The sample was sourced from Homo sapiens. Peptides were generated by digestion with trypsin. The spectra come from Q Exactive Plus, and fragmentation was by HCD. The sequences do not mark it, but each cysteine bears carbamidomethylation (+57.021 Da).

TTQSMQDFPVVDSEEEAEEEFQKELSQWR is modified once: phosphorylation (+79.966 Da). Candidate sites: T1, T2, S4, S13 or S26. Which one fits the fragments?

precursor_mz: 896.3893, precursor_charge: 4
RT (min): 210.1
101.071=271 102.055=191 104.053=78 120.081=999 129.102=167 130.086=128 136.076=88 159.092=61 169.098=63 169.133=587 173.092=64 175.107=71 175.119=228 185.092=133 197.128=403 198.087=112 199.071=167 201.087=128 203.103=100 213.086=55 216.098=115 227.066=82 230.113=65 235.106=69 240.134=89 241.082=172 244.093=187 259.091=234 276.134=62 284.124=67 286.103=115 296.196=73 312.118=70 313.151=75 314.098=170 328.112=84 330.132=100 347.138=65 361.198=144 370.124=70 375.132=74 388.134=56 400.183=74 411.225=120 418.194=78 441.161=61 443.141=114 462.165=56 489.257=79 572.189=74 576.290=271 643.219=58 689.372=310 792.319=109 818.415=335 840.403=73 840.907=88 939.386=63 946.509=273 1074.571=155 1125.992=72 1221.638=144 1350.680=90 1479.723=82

Answer: S13 (TTQSMQDFPVVDS[Phospho]EEEAEEEFQKELSQWR). The ion evidence from b(4)+ at 418.194, b(7)+ at 792.319 and b(8)+ at 939.386 matches a modified S13 and not a modification on S4. Ion(s) b(2)+ at 203.103, b(4)+ at 418.194 and b(7)+ at 792.319: match for S13, no match for T2. Ion(s) b(2)+ at 203.103, b(4)+ at 418.194 and b(7)+ at 792.319: match for S13, no match for T1.

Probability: 99%
Ions assigned: y(1)+ at 175.119, y(2)+ at 361.198, y(3)+ at 489.257, y(4)+ at 576.290, y(5)+ at 689.372, y(6)+ at 818.415, y(7)+ at 946.509, y(8)+ at 1074.571, y(9)+ at 1221.638, y(10)+ at 1350.680, y(11)+ at 1479.723, y(13)++ at 840.403, b(2)+ at 203.103, b(4)+ at 418.194, b(7)+ at 792.319, b(8)+ at 939.386, y(18)-H3PO4++ at 1125.992, b(2)-H2O+ at 185.092, b(3)-H2O+ at 313.151, b(4)-H2O+ at 400.183, a(2)+ at 175.107, PV-CO internal at 169.133, EA-CO internal at 173.092, PV internal at 197.128, QS-H2O internal at 198.087, EA internal at 201.087, QS internal at 216.098, TQ internal at 230.113, EE-H2O internal at 241.082, QD internal at 244.093, EE internal at 259.091, FQ internal at 276.134, PVV internal at 296.196, EEA-H2O internal at 312.118, EEA internal at 330.132, QSM internal at 347.138, EEE-H2O internal at 370.124, MQD internal at 375.132, EEE internal at 388.134, PVVD internal at 411.225, SMQD internal at 462.165, imm(Q) at 101.071, imm(E) at 102.055, imm(M) at 104.053, imm(F) at 120.081, imm(W) at 159.092, y(13)++ 13C at 840.907